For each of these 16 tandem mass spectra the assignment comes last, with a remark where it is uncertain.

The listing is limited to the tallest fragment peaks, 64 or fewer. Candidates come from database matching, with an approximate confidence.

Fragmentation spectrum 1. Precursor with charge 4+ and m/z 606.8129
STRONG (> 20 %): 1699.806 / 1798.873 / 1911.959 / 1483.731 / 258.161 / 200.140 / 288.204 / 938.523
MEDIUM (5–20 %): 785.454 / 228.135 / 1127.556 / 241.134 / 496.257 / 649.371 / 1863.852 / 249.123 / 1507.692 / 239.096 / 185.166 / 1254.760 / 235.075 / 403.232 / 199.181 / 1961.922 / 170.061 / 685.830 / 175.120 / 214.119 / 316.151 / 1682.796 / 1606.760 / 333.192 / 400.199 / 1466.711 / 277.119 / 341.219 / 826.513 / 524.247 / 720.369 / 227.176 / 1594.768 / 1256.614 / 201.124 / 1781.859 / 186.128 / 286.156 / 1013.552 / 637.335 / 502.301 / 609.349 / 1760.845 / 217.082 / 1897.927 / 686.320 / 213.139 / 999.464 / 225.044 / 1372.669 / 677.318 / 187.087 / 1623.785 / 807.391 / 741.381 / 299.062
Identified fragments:
y2 +WK 333.192
y8 999.464
y9 +K 1127.556
y10 +E 1256.614
y11^2 +N 685.830
y12 +L 1483.731
y14 +SE 1699.806
y15 +V 1798.873
y16 +L 1911.959
b2 +WV 286.156
b3 +N 400.199
y11-17^2 677.318
y12-17 1466.711
y13-18 1594.768
y14-17 1682.796
y15-17 1781.859
b4-17 496.257
a2 258.161
internal-IL-28 199.181
internal-NI-28 200.140
internal-VN 214.119
internal-SE 217.082
internal-IL 227.176
internal-NI 228.135
internal-VSE 316.151
internal-NIL 341.219
Best match: WVNILVSELNEKEQHGSQWK
Probability correct: 99%
PTMs: none
Monoisotopic mass: 2423.2234 Da
Mass error: -0.4 ppm
From protein: DNA gyrase subunit B (gyrB, A0A7H8UAZ0)

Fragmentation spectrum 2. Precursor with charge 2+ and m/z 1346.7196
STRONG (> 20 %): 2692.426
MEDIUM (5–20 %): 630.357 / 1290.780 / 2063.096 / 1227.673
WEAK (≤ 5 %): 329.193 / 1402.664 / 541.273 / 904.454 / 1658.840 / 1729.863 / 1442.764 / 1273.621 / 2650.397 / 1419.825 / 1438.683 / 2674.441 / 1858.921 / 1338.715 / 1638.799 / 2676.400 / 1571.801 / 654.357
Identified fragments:
y6 630.357
y12 1273.621
y13 +E 1402.664
b12 1290.780
b13 +E 1419.825
b19 2063.096
prec 2692.426
Best match: GIAIRPEVLLLDEPC(+57.02)SALDPISTGR
Probability correct: 60%
Next best: anything else, probability 40%

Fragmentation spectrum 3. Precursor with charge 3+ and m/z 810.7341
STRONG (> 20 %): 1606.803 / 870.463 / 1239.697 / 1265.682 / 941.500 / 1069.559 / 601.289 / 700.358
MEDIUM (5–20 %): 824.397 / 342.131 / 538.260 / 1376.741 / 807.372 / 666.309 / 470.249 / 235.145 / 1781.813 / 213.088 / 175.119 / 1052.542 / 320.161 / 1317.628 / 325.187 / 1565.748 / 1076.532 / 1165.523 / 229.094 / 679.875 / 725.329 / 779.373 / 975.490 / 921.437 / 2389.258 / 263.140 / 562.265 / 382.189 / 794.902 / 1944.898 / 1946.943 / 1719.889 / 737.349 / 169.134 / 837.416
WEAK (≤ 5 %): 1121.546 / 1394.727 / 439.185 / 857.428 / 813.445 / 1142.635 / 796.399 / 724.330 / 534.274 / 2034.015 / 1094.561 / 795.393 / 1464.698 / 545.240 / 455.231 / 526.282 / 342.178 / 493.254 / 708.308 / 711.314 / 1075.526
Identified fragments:
y1 +R 175.119
y4 +GTH 470.249
y5 +M 601.289
y6 +V 700.358
y7 +L 813.445
y8 +G 870.463
y9 +A 941.500
y10 +Q 1069.559
y12 +PV 1265.682
y13 +E 1394.727
y15 +PD 1606.803
y16 +I 1719.889
b2 +VY 263.140
b3 +G 320.161
b6 +YNN 711.314
b7 +I 824.397
b10 +PDE 1165.523
y10-17 1052.542
y10-18^2 526.282
y15-18^2 794.902
y15-17^2 795.393
y20-18^2 1075.526
b7-17 807.372
a2 235.145
a7 796.399
internal-PD 213.088
internal-NN 229.094
internal-NIP 325.187
internal-PDE 342.131
internal-NNI 342.178
internal-PDEP 439.185
internal-PDEPVQ 666.309
Best match: VYGYNNIPDEPVQAGLVMGTHR
Probability correct: 99%
PTMs: none
Monoisotopic mass: 2429.1798 Da
Mass error: +0.3 ppm
From protein: Phenylalanine--tRNA ligase beta subunit (pheT, A0A4Q2E862)

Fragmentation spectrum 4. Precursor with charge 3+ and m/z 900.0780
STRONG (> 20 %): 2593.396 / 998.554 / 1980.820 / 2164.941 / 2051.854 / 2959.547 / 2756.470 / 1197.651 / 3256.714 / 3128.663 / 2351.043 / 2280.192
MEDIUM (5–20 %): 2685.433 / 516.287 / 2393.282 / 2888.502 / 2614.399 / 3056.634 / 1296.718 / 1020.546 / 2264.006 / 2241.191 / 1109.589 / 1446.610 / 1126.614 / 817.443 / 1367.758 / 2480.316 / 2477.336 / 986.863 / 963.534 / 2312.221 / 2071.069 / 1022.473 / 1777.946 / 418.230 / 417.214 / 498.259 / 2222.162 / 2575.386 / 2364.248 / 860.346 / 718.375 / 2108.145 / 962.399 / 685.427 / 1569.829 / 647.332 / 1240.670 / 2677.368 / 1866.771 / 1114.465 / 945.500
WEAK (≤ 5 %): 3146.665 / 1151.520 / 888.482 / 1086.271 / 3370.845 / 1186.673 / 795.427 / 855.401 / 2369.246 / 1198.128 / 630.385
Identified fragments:
y7 855.401
y10 +GSD 1114.465
y14 1446.610
y18 1866.771
y19^2 +G 962.399
y20 +G 1980.820
y21 +A 2051.854
y22 +I 2164.941
y23 +V 2264.006
y24 +S 2351.043
b4-18 417.214
b5-18 516.287
Best match: SFISVIAGGFGTDGSSTGSDEEVGEHR
Probability correct: 80%
Next best: SFISVIAGGFGTDGSSSSADEEVGEHR, probability 10%
The fragments do not clearly separate these candidates.

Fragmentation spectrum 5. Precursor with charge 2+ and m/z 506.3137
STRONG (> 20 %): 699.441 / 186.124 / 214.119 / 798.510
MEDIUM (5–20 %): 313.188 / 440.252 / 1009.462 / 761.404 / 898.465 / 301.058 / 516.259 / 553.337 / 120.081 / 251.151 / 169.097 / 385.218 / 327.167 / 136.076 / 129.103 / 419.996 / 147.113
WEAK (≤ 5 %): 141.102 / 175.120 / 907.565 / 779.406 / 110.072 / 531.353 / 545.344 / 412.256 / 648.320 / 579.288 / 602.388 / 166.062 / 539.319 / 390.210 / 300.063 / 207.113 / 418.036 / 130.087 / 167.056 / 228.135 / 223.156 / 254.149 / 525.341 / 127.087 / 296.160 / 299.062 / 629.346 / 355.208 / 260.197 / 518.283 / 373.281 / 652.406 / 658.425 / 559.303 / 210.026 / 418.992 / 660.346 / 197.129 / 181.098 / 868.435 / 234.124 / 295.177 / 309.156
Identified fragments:
y1 +K 147.113
y2 +L 260.197
y3 +L 373.281
y5 +SA 531.353
y6 +A 602.388
y7 +P 699.441
y8 +V 798.510
b2 +NV 214.119
b3 +V 313.188
y1-18 129.103
y1-17 130.087
b3-18 295.177
b3-17 296.160
a2 186.124
internal-PA-28 141.102
internal-PA 169.097
internal-VP 197.129
internal-PASA 327.167
internal-PASAL 440.252
internal-PASALL 553.337
Best match: NVVPASALLK
Probability correct: 99%
PTMs: none
Monoisotopic mass: 1010.6124 Da
Mass error: +0.4 ppm
From protein: M20 family metallo-hydrolase (HWQ14_17545, A0A7H8UIL7)

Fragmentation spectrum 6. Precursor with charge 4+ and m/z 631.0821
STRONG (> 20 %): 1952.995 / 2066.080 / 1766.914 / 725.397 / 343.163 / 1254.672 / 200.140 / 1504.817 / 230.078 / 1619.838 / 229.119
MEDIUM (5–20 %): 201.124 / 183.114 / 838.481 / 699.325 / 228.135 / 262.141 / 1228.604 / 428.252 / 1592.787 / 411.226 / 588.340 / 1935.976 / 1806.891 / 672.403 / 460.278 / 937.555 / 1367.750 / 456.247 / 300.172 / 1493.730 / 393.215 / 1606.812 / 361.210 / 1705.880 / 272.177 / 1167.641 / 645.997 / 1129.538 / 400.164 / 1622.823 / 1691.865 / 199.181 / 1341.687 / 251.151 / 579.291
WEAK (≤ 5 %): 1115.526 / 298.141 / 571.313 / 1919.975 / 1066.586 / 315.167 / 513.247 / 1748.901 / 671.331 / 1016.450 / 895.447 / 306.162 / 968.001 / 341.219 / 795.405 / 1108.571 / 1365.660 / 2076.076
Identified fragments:
y2 +DK 262.141
y3 +V 361.210
y4 +V 460.278
y5 +Q 588.340
y6 +H 725.397
y7 +I 838.481
y8 +V 937.555
y9 +E 1066.586
y10 +T 1167.641
y11 +S 1254.672
y12 +L 1367.750
y13 +H 1504.817
y14 +D 1619.838
y15 +F 1766.914
y16 +W 1952.995
y17 +I 2066.080
b2 +LD 229.119
b3 +N 343.163
b4 +I 456.247
y5-17 571.313
y15-18 1748.901
y16-17 1935.976
y16-18^2 968.001
a2 201.124
a3 315.167
a4 428.252
internal-NI-28 200.140
internal-NI 228.135
internal-DN 230.078
internal-HL 251.151
internal-IW-28 272.177
internal-IW 300.172
internal-NII 341.219
internal-FDH 400.164
internal-FDHL 513.247
Best match: LDNIIWFDHLSTEVIHQVVDK
Probability correct: 99%
PTMs: none
Monoisotopic mass: 2520.3013 Da
Mass error: -0.8 ppm

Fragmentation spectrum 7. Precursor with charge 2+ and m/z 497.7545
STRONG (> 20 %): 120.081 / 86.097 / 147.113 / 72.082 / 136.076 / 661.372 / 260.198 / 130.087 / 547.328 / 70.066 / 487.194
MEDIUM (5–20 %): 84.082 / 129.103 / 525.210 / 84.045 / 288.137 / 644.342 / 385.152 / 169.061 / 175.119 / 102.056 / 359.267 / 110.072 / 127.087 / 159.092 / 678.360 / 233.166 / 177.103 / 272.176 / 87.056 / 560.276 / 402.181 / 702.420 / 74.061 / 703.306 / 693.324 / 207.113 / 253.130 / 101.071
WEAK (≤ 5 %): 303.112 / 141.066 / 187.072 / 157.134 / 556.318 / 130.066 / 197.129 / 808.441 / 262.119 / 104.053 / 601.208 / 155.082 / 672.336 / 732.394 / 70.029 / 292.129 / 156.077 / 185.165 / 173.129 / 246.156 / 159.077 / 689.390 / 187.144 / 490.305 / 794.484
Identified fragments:
y1 +K 147.113
y2 +I 260.198
y3 +V 359.267
y4 +M 490.305
y5 +G 547.328
y6 +N 661.372
y7 +F 808.441
b2 +EG 187.072
y1-18 129.103
y1-17 130.087
y6-17 644.342
b2-18 169.061
b5-18 487.194
a1 102.056
a2 159.077
internal-FN 262.119
internal-GMV 288.137
internal-NGM 303.112
internal-NGMV 402.181
Imm-V 72.082
Imm-E-18 84.045
Imm-K-17 84.082
Imm-L/I 86.097
Imm-N 87.056
Imm-M 104.053
Imm-F 120.081
Best match: EGFNGMVIK
Probability correct: 99%
PTMs: none
Monoisotopic mass: 993.4954 Da
Mass error: -0.9 ppm

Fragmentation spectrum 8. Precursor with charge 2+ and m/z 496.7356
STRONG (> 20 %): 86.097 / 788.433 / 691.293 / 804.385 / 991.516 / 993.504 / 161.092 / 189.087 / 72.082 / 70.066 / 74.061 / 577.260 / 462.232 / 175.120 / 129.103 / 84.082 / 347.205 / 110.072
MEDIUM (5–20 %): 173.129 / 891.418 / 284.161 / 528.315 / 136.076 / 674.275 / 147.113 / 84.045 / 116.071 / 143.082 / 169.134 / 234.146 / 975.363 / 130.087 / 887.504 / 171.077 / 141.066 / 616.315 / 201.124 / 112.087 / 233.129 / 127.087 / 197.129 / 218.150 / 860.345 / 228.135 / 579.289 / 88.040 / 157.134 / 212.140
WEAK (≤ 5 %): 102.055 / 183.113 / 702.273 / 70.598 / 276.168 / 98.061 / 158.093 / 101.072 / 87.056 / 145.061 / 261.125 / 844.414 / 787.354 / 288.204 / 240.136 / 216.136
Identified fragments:
y1 +R 175.120
y2 +T 276.168
y3 +A 347.205
y4 +D 462.232
y5 +D 577.260
y7 +LN 804.385
y8 +S 891.418
b2 +TS 189.087
y1-17 158.093
y6-17 674.275
y7-17 787.354
b2-18 171.077
b3-18 284.161
a1 74.061
a2 161.092
internal-SL-28 173.129
internal-SL-18 183.113
internal-SL 201.124
internal-LN 228.135
Imm-L/I 86.097
Imm-N 87.056
Imm-D 88.040
Imm-R-17 112.087
Best match: TSLNDDATR
Probability correct: 99%
PTMs: none
Monoisotopic mass: 991.4571 Da
Mass error: -0.4 ppm
From protein: DUF3800 domain-containing protein (HWQ14_16310, A0A7H8UGT1)

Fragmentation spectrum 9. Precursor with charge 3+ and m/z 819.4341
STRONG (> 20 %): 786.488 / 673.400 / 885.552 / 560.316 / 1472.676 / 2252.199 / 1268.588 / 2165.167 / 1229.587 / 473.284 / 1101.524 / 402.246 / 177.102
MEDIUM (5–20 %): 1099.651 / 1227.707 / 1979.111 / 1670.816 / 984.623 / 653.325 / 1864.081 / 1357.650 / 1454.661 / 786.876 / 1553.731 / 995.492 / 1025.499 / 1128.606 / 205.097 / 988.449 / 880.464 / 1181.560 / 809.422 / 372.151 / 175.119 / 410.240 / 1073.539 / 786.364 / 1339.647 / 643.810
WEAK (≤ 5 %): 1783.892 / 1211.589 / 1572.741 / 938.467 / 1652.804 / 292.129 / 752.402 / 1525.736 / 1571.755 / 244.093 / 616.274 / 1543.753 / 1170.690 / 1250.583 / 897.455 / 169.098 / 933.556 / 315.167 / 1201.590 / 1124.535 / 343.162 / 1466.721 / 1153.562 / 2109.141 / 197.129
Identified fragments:
y1 +R 175.119
y4 +GVA 402.246
y5 +A 473.284
y6 +S 560.316
y7 +I 673.400
y8 +L 786.488
y9 +V 885.552
y10 +V 984.623
y11 +D 1099.651
y12 +A 1170.690
y13 +G 1227.707
y19 1864.081
y20 +D 1979.111
y22 +GE 2165.167
y23 +S 2252.199
b2 +GF 205.097
b3 +S 292.129
b10 988.449
b11 +L 1101.524
b12 +Q 1229.587
b13^2 +G 643.810
b14 +A 1357.650
b15 +D 1472.676
b16 +V 1571.755
b17 +V 1670.816
b18 +L 1783.892
b12-18 1211.589
b14-18 1339.647
b15-18 1454.661
b16-18 1553.731
b17-18 1652.804
a2 177.102
a11 1073.539
a12 1201.590
a16 1543.753
internal-PA 169.098
internal-GAD 244.093
internal-SAGV 315.167
internal-GADV 343.162
internal-QGAD 372.151
internal-PALQ 410.240
Best match: GFSGEDARPALQGADVVLISAGVAR
Probability correct: 99%
PTMs: none
Monoisotopic mass: 2455.2819 Da
Mass error: -0.6 ppm
From protein: Malate dehydrogenase (mdh, A0A7H8UCD5)

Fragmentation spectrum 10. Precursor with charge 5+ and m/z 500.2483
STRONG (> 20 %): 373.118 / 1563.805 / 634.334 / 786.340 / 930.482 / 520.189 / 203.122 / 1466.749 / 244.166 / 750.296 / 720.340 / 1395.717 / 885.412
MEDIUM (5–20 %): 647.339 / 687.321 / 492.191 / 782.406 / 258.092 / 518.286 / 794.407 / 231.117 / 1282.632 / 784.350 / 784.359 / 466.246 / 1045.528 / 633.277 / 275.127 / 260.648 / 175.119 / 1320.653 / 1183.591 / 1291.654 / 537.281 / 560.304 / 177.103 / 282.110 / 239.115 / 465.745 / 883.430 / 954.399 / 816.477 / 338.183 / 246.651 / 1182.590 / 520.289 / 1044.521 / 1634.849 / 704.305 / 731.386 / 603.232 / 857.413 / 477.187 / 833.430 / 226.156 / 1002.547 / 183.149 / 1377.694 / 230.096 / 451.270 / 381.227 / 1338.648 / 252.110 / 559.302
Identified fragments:
y2 +PK 244.166
y3 +H 381.227
y4 +H 518.286
y6 +SD 720.340
y7 +L 833.430
y8 +P 930.482
y8^2 465.745
y9 +N 1044.521
y11 +TH 1282.632
y12 +I 1395.717
y13 +A 1466.749
y14 +P 1563.805
y14^2 782.406
y15 +A 1634.849
y21^2 1183.591
b2 +MV 231.117
b5 +PC(+57.02)D 603.232
b6 +F 750.296
y2-18 226.156
y12-18 1377.694
a2 203.122
internal-PC(+57.02)D 373.118
internal-ITHN 466.246
internal-SDHH 477.187
internal-PC(+57.02)DF 520.189
internal-PAITH 520.289
internal-PAITHN 634.334
internal-PLSDHH 687.321
internal-PC(+57.02)DFIA 704.305
Best match: MVPC(+57.02)DFIAPAITHNPLSDHHPK
Probability correct: 99%
PTMs: carbamidomethylation on C4
Monoisotopic mass: 2496.2042 Da
Mass error: +0.4 ppm
From protein: Glucose-6-phosphate isomerase (pgi, A0A0M9IGD9)

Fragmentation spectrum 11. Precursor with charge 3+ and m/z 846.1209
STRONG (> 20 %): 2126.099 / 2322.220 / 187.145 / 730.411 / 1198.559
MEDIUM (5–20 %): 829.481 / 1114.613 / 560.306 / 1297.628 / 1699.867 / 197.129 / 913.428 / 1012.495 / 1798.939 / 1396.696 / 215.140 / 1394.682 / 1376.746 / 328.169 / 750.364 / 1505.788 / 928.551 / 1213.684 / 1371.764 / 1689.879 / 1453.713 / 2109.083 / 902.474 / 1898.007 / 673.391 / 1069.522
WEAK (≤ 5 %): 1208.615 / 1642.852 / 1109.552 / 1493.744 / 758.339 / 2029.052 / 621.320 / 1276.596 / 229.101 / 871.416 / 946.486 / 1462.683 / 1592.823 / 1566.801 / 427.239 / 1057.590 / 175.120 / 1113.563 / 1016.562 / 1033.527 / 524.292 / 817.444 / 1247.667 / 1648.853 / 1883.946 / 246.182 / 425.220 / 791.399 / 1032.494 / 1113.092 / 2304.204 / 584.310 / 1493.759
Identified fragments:
y2 +VK 246.182
y5 +GQE 560.306
y6 +I 673.391
y7 +G 730.411
y8 +V 829.481
y9 +V 928.551
y10 +E 1057.590
y11 +G 1114.613
y12 +V 1213.684
y13 +Y 1376.746
y14 +E 1505.788
y15 +H 1642.852
y16 +G 1699.867
y17 +V 1798.939
y18 +V 1898.007
y19 +M 2029.052
y20 +P 2126.099
y21^2 +V 1113.092
y22 +P 2322.220
b2 +TI 215.140
y20-17 2109.083
y22-18 2304.204
b2-18 197.129
b16-18 1689.879
a2 187.145
internal-PM 229.101
internal-VPM 328.169
internal-PVPM 425.220
internal-VPMV 427.239
internal-PVPMV 524.292
internal-PMVVGH 621.320
Best match: TIPVPMVVGHEYVGEVVGIGQEVK
Probability correct: 99%
PTMs: none
Monoisotopic mass: 2535.3407 Da
Mass error: +0.1 ppm
From protein: L-threonine 3-dehydrogenase (tdh, A0A157GTI6)

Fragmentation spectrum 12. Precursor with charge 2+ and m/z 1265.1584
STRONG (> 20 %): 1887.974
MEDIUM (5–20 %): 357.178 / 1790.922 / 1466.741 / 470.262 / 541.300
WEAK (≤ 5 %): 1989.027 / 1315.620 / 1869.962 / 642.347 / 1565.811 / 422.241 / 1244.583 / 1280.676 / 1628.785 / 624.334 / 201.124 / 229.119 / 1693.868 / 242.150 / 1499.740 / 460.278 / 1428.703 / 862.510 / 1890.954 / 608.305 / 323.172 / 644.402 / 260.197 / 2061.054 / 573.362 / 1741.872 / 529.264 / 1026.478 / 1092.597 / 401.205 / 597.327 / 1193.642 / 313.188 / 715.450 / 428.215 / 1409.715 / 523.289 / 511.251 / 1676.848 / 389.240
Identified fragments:
y2 +LK 260.197
y3 +E 389.240
y4 +A 460.278
y5 +L 573.362
y6 +A 644.402
y8 +FA 862.510
y10 +TE 1092.597
y11 +T 1193.642
y12 +S 1280.676
y13 +E 1409.715
y14 +G 1466.741
y15 +V 1565.811
y16 +Q 1693.868
y17 +P 1790.922
y18 +P 1887.974
y19 +T 1989.027
b2 +DI 229.119
b3 +Q 357.178
b4 +L 470.262
b5 +A 541.300
b6 +T 642.347
y16-17 1676.848
y18-18 1869.962
b5-18 523.289
b6-18 624.334
a2 201.124
internal-IQ 242.150
internal-QLA 313.188
internal-PPQ 323.172
internal-PPQV 422.241
internal-PQVGE 511.251
internal-PPQVGE 608.305
Best match: DIQLATPPQVGESTTEFAALAELK
Probability correct: 99%
PTMs: none
Monoisotopic mass: 2528.3010 Da
Mass error: +0.5 ppm
From protein: Glycine dehydrogenase (decarboxylating) (gcvP, A0A7H8UD56)

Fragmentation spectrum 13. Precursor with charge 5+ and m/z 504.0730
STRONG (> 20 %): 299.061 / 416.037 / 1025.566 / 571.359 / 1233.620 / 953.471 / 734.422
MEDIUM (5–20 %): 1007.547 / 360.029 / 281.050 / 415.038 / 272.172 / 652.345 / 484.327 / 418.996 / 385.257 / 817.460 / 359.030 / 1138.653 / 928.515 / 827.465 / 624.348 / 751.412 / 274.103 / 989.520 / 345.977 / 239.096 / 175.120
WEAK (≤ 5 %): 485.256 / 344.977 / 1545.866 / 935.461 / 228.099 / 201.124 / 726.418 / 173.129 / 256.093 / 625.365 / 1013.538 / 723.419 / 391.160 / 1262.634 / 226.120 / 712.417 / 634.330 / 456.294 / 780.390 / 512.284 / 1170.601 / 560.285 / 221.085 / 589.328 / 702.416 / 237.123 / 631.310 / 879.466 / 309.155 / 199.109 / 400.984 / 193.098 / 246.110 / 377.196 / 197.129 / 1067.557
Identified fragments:
y4 512.284
y5 +L 625.365
y6 +T 726.418
y7 +T 827.465
y8 +T 928.515
y9 +P 1025.566
y10 +L 1138.653
b6 652.345
b7 +V 751.412
b9 +SD 953.471
y9-18 1007.547
y14-18 1545.866
b3-18 377.196
b6-18 634.330
b9-18 935.461
b12-18^2 631.310
a6 624.348
a7 723.419
internal-ESG-18 256.093
internal-ESG 274.103
Best match: KHESGIVSDPQTVLPTTTLHEVK
Probability correct: 90%
PTMs: none
Monoisotopic mass: 2515.3282 Da
Mass error: +0.2 ppm
From protein: Inosine-5'-monophosphate dehydrogenase (guaB, A0A330EP11)

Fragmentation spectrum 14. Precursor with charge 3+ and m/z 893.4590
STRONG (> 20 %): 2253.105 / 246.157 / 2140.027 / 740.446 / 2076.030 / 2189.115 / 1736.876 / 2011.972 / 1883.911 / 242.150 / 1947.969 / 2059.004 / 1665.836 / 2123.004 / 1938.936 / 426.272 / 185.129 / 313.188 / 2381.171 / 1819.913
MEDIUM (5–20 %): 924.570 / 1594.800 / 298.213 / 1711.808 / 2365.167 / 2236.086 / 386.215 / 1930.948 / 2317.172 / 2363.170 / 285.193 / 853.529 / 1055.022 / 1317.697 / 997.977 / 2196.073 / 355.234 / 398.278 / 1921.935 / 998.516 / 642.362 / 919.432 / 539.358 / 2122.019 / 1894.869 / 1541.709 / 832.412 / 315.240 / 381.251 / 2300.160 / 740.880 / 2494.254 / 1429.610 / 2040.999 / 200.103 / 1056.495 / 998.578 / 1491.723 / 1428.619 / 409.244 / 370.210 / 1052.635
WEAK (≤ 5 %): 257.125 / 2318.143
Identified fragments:
y2 +AR 246.157
y6 642.362
y9 +ISR 998.578
y12 +GFD 1317.697
y13^2 +Y 740.880
y14 +N 1594.800
y15 +A 1665.836
y16 +A 1736.876
y17 +M(+15.99) 1883.911
y18 +Q 2011.972
y19 +Q 2140.027
y20 +I 2253.105
y21 +Q 2381.171
y22 +L 2494.254
b2 +AL 185.129
b3 +L 298.213
b4 +Q 426.272
b5 +I 539.358
y17-64 1819.913
y18-64 1947.969
y18-17^2 997.977
y19-64 2076.030
y19-18 2122.019
y19-17 2123.004
y20-64 2189.115
y20-17 2236.086
y21-64 2317.172
y21-18 2363.170
b4-17 409.244
a4 398.278
internal-LQ 242.150
internal-QQ 257.125
internal-LLQ 355.234
internal-QIQ 370.210
Best match: ALLQIQQM(+15.99)AANYGFDISRPAIDAR
Probability correct: 99%
PTMs: oxidation on M8
Monoisotopic mass: 2677.3646 Da
Mass error: -3.5 ppm
From protein: Formate acetyltransferase (pflB, A0A7H8UCN3)

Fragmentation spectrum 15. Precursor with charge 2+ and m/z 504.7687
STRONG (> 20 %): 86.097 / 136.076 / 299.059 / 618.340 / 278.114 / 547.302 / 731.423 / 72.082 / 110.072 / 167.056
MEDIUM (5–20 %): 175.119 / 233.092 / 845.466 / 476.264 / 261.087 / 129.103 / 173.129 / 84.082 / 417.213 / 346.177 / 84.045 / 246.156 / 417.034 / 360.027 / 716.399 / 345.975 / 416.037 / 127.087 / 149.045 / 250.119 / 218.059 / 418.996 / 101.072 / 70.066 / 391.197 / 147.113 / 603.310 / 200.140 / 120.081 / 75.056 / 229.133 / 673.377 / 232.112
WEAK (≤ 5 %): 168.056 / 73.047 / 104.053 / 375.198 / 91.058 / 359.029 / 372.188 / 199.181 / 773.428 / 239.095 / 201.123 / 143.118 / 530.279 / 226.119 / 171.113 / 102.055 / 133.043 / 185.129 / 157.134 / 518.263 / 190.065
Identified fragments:
y1 +R 175.119
y2 +A 246.156
y4 +MV 476.264
y5 +A 547.302
y6 +A 618.340
y7 +L 731.423
y8 +N 845.466
b2 +YN 278.114
b3 +L 391.197
y2-17 229.133
y5-17 530.279
b2-17 261.087
a2 250.119
internal-VA-28 143.118
internal-LA-28 157.134
internal-VA 171.113
internal-LA 185.129
Imm-V 72.082
Imm-L/I 86.097
Imm-M 104.053
Imm-Y 136.076
Best match: YNLAAMVAR
Probability correct: 99%
PTMs: none
Monoisotopic mass: 1007.5222 Da
Mass error: +0.6 ppm

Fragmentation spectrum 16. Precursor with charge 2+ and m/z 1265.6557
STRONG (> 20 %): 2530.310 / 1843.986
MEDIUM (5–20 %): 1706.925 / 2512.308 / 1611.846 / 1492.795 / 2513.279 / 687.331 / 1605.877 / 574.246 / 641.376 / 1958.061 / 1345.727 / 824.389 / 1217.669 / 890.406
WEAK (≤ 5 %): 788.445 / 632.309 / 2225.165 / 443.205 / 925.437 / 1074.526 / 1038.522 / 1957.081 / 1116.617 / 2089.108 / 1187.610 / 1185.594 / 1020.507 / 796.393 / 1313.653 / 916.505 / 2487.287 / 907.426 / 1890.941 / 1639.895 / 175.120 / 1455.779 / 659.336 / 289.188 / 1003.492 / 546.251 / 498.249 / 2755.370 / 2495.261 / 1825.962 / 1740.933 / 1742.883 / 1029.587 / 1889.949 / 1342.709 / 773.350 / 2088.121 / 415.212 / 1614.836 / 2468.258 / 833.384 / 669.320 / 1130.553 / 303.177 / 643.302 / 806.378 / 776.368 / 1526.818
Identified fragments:
y1 +R 175.120
y2 +Q 303.177
y5 +PQI 641.376
y6 +F 788.445
y7 +Q 916.505
y8 +L 1029.587
y9 +S 1116.617
y10 +T 1217.669
y11 +Q 1345.727
y12 +F 1492.795
y13 +L 1605.877
y14 +T 1706.925
y15 +H 1843.986
y16 +L 1957.081
y17 +M 2088.121
y18 +H 2225.165
b4 443.205
b5 +M 574.246
b6 +L 687.331
b7 +H 824.389
b8 +T 925.437
b9 +L 1038.522
b10 +F 1185.594
b11 +Q 1313.653
b15 1742.883
b16 +F 1889.949
y15-18 1825.962
b6-18 669.320
b7-18 806.378
b8-18 907.426
b9-18 1020.507
a4 415.212
a5 546.251
a6 659.336
a7 796.393
prec 2530.310
b16+i 1890.941
y17+i 2089.108
Best match: TGFHMLHTLFQTSLQFPQIQR
Probability correct: 99%
PTMs: none
Monoisotopic mass: 2529.2951 Da
Mass error: +0.7 ppm

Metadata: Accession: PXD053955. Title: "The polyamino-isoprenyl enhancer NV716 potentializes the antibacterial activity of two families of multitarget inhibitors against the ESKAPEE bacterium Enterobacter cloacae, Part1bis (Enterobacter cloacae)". The specimen is from Enterobacter cloacae. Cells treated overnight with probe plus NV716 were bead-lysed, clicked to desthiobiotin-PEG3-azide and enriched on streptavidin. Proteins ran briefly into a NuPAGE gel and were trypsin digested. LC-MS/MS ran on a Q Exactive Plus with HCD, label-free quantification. Proteins were cut into peptides with trypsin. Note that the instrument was Q Exactive Plus. Fragment m/z values are singly charged equivalents where a charge could be assigned, and as recorded otherwise.